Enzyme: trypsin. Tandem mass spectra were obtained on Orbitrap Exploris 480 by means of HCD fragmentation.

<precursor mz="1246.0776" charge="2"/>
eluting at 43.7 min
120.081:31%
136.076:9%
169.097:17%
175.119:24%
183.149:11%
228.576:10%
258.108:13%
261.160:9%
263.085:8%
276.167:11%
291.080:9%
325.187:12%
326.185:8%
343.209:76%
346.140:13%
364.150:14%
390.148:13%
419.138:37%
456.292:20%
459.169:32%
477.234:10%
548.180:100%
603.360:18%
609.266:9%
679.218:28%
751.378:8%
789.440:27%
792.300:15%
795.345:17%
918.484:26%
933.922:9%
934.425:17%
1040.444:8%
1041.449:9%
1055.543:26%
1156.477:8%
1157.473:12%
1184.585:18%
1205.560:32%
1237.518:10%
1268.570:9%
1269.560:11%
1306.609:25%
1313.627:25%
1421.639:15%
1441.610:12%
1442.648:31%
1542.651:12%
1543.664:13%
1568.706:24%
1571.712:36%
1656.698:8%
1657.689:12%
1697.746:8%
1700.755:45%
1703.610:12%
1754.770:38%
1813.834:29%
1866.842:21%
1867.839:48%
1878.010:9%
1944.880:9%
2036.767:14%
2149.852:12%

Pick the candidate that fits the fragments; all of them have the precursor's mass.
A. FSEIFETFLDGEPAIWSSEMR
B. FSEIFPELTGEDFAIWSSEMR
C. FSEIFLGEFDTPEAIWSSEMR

C

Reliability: very high
Marked peaks: 1867.839 y(16) | 1754.770 y(15) | 1205.560 y(10) | 120.081 immonium F | 1306.609 y(11) | 175.119 y(1) | 1568.706 y(13) | 795.345 y(6) | 934.425 y(16)++ | 1421.639 y(12) | 364.150 b(3) | 346.140 b(3)-H2O | 477.234 b(4) | 609.266 y(5) | 1697.746 y(14)